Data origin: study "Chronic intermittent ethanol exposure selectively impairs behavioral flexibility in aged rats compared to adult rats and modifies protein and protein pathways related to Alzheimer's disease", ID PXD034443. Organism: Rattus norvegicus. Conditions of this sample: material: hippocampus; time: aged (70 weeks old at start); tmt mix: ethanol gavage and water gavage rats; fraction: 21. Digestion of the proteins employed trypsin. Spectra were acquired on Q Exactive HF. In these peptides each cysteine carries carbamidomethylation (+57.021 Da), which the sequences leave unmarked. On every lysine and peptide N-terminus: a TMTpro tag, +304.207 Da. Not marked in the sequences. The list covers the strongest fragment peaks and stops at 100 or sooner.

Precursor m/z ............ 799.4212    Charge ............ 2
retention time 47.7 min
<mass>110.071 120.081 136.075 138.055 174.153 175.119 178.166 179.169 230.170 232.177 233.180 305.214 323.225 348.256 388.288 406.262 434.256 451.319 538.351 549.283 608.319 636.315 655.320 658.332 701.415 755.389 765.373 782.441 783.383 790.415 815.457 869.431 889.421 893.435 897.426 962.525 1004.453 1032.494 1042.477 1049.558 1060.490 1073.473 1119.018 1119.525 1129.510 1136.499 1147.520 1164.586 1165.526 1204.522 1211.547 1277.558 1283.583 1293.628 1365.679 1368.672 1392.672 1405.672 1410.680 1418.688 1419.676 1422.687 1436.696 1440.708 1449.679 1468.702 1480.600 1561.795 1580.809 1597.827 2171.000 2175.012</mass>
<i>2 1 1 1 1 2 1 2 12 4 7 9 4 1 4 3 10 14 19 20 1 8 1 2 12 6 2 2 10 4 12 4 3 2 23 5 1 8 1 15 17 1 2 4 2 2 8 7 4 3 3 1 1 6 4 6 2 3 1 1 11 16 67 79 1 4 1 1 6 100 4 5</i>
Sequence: EDSFNYSK
Conf.: near certain
Next best: n/a
Chemical formula: C59[13C]14H110N12[15N]4O23 | Monoisotopic mass: 1596.8281 Da | Precursor error: -0.1 ppm | Intensity explained: 53% | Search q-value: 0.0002 | Precursor neutral mass: 1596.828 Da | Stretches of unproven order: none
Annotated peaks:
451.319 y_1+
538.351 y_2+
701.415 y_3+
815.457 y_4+
962.525 y_5+
1049.558 y_6+
1164.586 y_7+
434.256 b_1+
549.283 b_2+
636.315 b_3+
783.383 b_4+
897.426 b_5+
1060.490 b_6+
1147.520 b_7+
765.373 b_4-H2O+
1042.477 b_6-H2O+
1129.510 b_7-H2O+
406.262 a_1+
608.319 a_3+
755.389 a_4+
869.431 a_5+
1032.494 a_6+
1119.525 a_7+
790.415 parent-H2O++
1597.827 parent+
120.081 immonium F
136.075 immonium Y
305.214 intact tag